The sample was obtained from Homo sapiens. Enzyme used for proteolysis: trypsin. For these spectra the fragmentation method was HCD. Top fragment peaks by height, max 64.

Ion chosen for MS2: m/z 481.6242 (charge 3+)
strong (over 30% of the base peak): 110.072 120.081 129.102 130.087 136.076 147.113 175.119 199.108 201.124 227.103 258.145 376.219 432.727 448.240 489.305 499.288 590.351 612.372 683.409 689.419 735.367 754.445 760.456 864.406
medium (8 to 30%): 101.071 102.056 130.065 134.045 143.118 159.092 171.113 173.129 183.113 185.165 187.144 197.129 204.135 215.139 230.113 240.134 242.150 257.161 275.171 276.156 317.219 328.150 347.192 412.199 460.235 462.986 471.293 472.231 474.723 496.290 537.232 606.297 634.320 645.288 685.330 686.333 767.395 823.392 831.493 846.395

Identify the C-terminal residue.
Lysine [K].

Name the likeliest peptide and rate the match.
KEAGLLAAVTLTQK
Confidence in the match: 0.99

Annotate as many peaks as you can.
147.113: y(1), 275.171: y(2), 376.219: y(3), 489.305: y(4), 590.351: y(5), 689.419: y(6), 760.456: y(7), 831.493: y(8), 258.145: b(2), 499.288: b(5), 612.372: b(6), 683.409: b(7), 754.445: b(8), 129.102: y(1)-H2O, 130.087: y(1)-NH3, 257.161: y(2)-H2O, 471.293: y(4)-H2O, 240.134: b(2)-H2O, 242.150: int(AGL), 101.071: immonium Q, 102.056: immonium E